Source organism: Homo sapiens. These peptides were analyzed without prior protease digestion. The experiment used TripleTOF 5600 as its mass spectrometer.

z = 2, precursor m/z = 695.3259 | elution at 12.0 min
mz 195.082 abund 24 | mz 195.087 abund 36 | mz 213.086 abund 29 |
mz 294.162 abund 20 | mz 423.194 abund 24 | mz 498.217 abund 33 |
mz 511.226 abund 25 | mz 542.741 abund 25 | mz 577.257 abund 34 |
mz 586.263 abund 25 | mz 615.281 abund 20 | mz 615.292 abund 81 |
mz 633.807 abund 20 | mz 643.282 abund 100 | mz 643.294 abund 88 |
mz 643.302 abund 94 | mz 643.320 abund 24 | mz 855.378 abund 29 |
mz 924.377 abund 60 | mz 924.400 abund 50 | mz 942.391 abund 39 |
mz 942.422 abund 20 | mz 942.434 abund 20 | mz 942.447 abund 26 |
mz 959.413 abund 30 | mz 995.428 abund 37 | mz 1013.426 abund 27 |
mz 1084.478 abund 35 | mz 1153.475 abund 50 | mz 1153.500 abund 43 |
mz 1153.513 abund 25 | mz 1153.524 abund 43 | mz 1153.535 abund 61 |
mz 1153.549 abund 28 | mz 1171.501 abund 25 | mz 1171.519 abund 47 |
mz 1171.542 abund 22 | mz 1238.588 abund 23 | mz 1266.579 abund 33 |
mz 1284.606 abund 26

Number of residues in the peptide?
It contains 14 residues.

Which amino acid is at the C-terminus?
Serine, written S.

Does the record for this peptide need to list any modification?
No reportable modification.

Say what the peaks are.
b6	643.282
a6	615.292
b9-18	924.377
b12-18	1153.500
b9	942.391
b10-18	995.428
b2	195.087
b11	1084.478
b12-18^2+	577.257
b13-18	1266.579
b10-18^2+	498.217
internal-PD	213.086
b8	855.378
b10	1013.426
b13	1284.606
b11^2+	542.741
b12	1171.501
b12^2+	586.263
b4	423.194
b13-18^2+	633.807
b3	294.162

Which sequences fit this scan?
#1 GHVEGYPDSAASLS [0.99]

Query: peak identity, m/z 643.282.
The peak at m/z 643.282 is b6: the first 6 residues (GHVEGY), charge 1+.